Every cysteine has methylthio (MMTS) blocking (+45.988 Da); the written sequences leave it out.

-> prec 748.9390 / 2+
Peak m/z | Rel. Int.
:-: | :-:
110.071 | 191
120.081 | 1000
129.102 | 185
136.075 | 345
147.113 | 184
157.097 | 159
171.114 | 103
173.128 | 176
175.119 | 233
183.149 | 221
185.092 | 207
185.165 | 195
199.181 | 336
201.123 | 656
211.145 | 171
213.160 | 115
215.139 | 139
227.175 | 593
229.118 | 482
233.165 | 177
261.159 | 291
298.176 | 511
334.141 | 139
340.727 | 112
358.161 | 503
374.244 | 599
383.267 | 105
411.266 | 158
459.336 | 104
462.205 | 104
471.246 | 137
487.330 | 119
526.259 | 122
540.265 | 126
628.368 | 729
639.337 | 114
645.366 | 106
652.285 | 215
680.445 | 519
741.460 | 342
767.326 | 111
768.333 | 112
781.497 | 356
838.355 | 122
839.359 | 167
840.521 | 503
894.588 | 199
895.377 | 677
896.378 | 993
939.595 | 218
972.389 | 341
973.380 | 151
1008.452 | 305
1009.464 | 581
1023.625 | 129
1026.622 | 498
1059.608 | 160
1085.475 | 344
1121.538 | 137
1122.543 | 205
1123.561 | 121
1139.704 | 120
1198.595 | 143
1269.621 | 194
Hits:
1) DIELSVVLPGDVLK - very likely
Modifications: none
Monoisotopic mass: 1495.8498 Da
Error: +9.1 ppm
Backbone bonds with an ion: 7 of 13
Measured neutral mass: 1495.863 Da
Assignments: 129.102 (y1-H2O); 147.113 (y1); 201.123 (a2); 229.118 (b2); 358.161 (b3); 471.246 (b4); 540.265 (b5-H2O); 628.368 (y6); 639.337 (b6-H2O); 840.521 (y8); 939.595 (y9); 1026.622 (y10); 1139.704 (y11)

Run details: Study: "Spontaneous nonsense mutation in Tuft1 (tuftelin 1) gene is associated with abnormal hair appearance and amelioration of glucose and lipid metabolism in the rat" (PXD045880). The sample derives from Rattus norvegicus. Sample details: strain: BXH6 recombinant inbred; material: liver; genotype: Tuft1 nonsense mutant. The digestion used trypsin. The fragmentation method was HCD, and the measurements were made on Orbitrap Exploris 480.